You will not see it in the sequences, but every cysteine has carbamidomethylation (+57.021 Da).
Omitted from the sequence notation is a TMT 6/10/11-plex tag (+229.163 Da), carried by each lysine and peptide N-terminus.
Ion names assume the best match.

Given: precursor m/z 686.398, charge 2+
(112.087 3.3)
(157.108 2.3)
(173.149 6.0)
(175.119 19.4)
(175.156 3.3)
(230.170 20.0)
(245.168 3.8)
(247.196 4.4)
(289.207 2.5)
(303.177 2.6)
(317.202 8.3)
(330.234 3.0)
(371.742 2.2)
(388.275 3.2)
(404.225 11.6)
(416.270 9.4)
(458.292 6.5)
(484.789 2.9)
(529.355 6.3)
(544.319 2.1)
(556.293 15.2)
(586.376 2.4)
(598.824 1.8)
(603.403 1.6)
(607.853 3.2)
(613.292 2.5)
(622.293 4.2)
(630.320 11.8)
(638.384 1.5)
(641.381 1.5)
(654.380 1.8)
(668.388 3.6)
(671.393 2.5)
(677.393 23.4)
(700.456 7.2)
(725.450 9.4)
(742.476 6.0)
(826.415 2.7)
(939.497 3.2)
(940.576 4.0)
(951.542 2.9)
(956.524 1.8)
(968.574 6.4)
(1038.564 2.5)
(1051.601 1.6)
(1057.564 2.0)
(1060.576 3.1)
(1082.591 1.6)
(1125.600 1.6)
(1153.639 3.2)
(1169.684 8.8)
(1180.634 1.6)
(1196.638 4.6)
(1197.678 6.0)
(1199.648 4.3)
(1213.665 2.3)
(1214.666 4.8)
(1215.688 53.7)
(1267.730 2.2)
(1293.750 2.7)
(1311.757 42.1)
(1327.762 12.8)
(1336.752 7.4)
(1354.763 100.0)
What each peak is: 677.393 precursor-H2O²⁺ | 230.170 intact tag | 175.119 y1 | 630.320 y5 | 404.225 y3 | 725.450 b5-NH3 | 416.270 b2 | 1169.684 a9 | 317.202 b1 | 968.574 b7 | 529.355 b3 | 1197.678 b9 | 742.476 b5 | 940.576 a7 | 112.087 immonium R-NH3 | 388.275 a2 | 939.497 y8-NH3 | 951.542 b7-NH3 | 484.789 b7²⁺ | 826.415 y7-NH3 | 303.177 y2 | 289.207 a1 | 613.292 y5-NH3 | 1038.564 y9-NH3 | 586.376 b4 | 157.108 y1-H2O | 371.742 b5²⁺ | 956.524 y8 | 1051.601 b8-H2O
Candidates, best first:
1. SVIGRPETQR (high, 99%)
Mods: only the fixed ones; Calculated monoisotopic mass: 1370.7833 Da; Cleavages seen: 8 of 9; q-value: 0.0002; Protein match: Large ribosomal subunit protein uL30 (rpmD, P0A0F9); Protein positions: 11-20; Species: Staphylococcus aureus; Precursor neutral mass: 1370.781 Da; Order not shown by the fragments: P6-E7

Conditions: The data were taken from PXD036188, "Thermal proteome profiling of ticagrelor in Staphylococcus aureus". Organism of origin: Staphylococcus aureus. enzyme=trypsin. Acquired on Q Exactive.